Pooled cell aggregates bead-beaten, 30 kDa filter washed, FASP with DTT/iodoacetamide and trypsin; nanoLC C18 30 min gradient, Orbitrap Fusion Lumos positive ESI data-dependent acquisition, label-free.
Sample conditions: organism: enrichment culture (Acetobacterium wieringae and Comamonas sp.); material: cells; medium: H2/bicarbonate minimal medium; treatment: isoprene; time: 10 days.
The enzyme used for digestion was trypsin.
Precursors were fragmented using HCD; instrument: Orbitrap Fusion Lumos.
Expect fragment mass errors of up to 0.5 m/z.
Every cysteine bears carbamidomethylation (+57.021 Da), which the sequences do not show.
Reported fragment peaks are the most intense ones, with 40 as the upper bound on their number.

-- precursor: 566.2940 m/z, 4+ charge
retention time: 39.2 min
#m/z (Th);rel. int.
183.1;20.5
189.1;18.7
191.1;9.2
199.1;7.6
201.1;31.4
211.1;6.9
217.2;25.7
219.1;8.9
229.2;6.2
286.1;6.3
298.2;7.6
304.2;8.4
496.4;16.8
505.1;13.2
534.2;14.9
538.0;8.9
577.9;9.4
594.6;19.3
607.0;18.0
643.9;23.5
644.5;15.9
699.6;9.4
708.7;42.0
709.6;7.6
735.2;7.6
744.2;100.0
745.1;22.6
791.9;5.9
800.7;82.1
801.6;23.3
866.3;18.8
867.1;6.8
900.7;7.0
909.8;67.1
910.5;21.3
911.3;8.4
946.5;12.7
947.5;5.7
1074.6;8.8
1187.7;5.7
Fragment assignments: 946.5: y8, 1074.6: y9 +K, 1187.7: y10 +L, 594.6: y10++, 643.9: y11++ +V, 708.7: y12++ +E, 744.2: y13++ +A, 496.4: y13+++, 800.7: y14++ +L, 534.2: y14+++, 866.3: y15++ +M, 577.9: y15+++, 909.8: y16++ +S, 607.0: y16+++, 229.2: b2 +EV, 699.6: y12-H2O++, 900.7: y16-H2O++, 211.1: b2-H2O, 298.2: b3-H2O, 201.1: a2, 947.5: y8 isotope
Potential peptides:
1. EVSESMLAEVLKDANELKEK - confident
Modifications: none
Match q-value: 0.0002
Observed mass: 2261.147 Da